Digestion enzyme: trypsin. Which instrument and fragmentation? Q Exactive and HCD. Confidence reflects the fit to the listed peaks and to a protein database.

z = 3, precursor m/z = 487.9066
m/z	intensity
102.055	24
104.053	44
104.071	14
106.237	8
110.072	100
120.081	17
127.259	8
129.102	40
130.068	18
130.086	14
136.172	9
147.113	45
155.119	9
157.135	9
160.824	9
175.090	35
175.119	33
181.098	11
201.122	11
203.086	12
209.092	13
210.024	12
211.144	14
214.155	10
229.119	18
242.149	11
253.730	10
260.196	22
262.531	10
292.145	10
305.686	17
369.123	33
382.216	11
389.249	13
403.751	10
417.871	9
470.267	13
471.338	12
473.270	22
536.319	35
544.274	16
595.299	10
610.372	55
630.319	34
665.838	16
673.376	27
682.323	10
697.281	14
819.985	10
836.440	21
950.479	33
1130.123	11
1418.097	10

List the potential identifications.
MAATHNYHFLTR
Chance of being right: 99%
Lower-ranked matches: none found

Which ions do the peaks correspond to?
imm(M) at 104.053, imm(H) at 110.072, imm(F) at 120.081, a2 at 175.090, y1 at 175.119, b2 at 203.086, y3 at 389.249, y4 at 536.319, y8++ at 544.274, y10++ at 630.319, y11++ at 665.838, y5 at 673.376, y6 at 836.440, y7 at 950.479

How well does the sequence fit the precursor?
Against the calculated m/z of 487.9067, the error is -0.2 ppm.

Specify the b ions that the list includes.
b2.

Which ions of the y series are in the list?
y1, y3, y4, y5, y6, y7, y8, y10 and y11.

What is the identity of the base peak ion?
The peak at m/z 110.072 comes from imm(H), that is, the immonium ion of histidine.